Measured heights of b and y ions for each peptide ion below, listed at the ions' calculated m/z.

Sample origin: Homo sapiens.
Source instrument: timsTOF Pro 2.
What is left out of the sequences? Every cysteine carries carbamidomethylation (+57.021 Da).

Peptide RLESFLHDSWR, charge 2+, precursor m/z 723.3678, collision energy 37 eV
399.235	19	b3
448.230	59	y3
563.257	16	y4
633.336	39	b5
746.420	16	b6
998.505	100	b8
1047.501	55	y8
1289.627	34	y10

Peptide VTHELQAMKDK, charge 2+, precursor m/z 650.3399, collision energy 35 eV
390.235	41	y3
467.225	33	b4
521.275	40	y4
580.309	100	b5
592.312	48	y5
720.371	16	y6
779.405	16	b7
833.455	33	y7
910.445	17	b8
962.498	33	y8
1038.540	71	b9
1099.556	70	y9
1200.604	100	y10

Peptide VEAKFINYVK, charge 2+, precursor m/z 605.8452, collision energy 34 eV
229.118	34	b2
246.181	79	y2
300.155	66	b3
409.245	23	y3
523.287	79	y4
575.319	26	b5
636.372	94	y5
688.403	62	b6
783.440	45	y6
802.446	57	b7
911.535	100	y7
965.509	77	b8
982.572	55	y8